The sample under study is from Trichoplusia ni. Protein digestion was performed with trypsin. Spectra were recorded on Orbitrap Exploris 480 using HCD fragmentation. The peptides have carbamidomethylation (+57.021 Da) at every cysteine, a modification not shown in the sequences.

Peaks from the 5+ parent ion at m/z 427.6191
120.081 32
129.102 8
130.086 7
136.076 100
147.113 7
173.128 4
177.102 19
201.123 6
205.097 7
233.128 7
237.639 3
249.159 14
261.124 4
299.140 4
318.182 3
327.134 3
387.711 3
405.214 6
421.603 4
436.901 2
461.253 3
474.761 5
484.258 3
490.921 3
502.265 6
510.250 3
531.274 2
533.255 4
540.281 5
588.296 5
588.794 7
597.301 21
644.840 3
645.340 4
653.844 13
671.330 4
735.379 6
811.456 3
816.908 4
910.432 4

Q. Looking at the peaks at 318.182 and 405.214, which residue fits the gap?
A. Difference 87.032, in line with serine (S) (residue mass 87.032).

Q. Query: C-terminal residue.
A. Residue: lysine (K).

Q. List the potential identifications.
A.
#1 GFLSPYYLNMHLRNSGHK [near certain, 99%]

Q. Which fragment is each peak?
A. Y immonium 136.076, F immonium 120.081, y10++ 597.301, a2 177.102, y11++ 653.844, y1-H2O 129.102, internal-PY-CO 233.128, y1-NH3 130.086, y10-NH3++ 588.794, b2 205.097, y1 147.113, internal-LS 201.123, y12++ 735.379, b4 405.214, b5 502.265, y10-H2O++ 588.296, y8++ 474.761, y9++ 540.281, y13++ 816.908, internal-LS-CO 173.128, y11-H2O++ isotope 645.340, internal-YY-CO 299.140, internal-PY 261.124, y7 811.456, b3 318.182, b5-H2O 484.258, y11-H2O++ 644.840, internal-YY 327.134, y9-H2O++ 531.274

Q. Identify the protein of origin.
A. Zinc finger protein 91-like (LOC113507241, A0A7E5X0B4), residues 1130 to 1147.